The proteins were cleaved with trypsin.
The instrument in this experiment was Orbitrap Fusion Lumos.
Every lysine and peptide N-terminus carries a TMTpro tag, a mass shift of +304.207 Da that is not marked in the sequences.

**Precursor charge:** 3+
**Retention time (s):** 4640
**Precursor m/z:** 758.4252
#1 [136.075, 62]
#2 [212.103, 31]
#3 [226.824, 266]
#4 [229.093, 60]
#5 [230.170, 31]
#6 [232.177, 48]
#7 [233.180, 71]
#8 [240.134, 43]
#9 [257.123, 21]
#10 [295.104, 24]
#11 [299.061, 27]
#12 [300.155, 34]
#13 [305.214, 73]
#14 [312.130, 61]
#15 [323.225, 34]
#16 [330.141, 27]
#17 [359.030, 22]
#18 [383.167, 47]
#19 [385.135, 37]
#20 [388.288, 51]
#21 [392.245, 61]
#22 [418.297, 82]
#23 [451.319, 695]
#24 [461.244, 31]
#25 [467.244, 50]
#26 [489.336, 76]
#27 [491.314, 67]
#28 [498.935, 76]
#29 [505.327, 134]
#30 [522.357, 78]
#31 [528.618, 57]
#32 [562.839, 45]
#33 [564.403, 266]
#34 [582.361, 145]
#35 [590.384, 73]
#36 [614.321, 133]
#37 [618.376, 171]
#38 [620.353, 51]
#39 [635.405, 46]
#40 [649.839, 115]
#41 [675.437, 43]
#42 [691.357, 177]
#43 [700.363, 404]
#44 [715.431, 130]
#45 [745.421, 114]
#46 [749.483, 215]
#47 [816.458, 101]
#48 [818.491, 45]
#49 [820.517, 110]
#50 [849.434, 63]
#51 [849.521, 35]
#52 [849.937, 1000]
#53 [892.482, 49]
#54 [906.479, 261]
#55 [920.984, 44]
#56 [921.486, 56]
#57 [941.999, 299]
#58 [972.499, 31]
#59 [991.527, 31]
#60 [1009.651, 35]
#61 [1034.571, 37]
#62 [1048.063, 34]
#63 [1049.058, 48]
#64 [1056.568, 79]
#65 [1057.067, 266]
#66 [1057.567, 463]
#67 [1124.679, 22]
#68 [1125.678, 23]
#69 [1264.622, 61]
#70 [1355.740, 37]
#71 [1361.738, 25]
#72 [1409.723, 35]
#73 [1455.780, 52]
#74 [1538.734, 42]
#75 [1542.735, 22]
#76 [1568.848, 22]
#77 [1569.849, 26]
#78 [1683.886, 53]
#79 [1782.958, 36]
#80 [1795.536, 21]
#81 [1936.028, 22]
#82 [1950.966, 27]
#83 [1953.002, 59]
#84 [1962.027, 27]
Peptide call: SVVDLTDDDIAAFRK, probability 99%
Modified residues: only the fixed ones
Theoretical neutral mass: 2272.2560 Da
Mass error: -1.0 ppm
Stretches of unproven order: T6-D7, I10-R14
Fragment assignments:
intact tag	305.214
b1	392.245
y1	451.319
b2	491.314
y6++	505.327
y7++	562.839
b3	590.384
y8++	620.353
b5	818.491
y6	1009.651
b7	1034.571
y7	1124.679
y7 13C	1125.678
b9	1264.622
y10	1455.780
y11	1568.848
y11 13C	1569.849
y12	1683.886
y13	1782.958